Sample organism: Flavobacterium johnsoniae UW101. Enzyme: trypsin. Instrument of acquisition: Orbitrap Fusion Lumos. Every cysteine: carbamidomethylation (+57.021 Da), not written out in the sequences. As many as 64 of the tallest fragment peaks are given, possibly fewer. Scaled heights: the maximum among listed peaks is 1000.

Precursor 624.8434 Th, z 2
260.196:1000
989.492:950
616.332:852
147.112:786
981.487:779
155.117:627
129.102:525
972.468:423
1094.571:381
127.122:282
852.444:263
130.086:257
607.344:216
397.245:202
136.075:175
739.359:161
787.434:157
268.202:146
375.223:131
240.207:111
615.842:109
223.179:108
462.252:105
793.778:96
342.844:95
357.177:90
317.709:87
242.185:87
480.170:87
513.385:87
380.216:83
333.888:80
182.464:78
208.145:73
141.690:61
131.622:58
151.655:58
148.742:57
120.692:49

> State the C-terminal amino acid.
K, that is, lysine.

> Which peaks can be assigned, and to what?
a1 at 127.122, y1-H2O at 129.102, y1-NH3 at 130.086, imm Y at 136.075, y1 at 147.112, b1 at 155.117, a2 at 240.207, y2-H2O at 242.185, y2 at 260.196, b2 at 268.202, int(EIN) at 357.177, y3 at 375.223, b3-NH3 at 380.216, b3 at 397.245, y4 at 462.252, int(NYSD) at 480.170, b5-NH3 at 607.344, parent-H2O 2+ at 615.842, parent-NH3 2+ at 616.332, y6 at 739.359, b6 at 787.434, y7 at 852.444, b8-NH3 at 972.468, y8 at 981.487, b8 at 989.492, y9 at 1094.571

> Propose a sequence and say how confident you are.
[Delta:H(2)C(2)]-KLEINYSDIK (90%)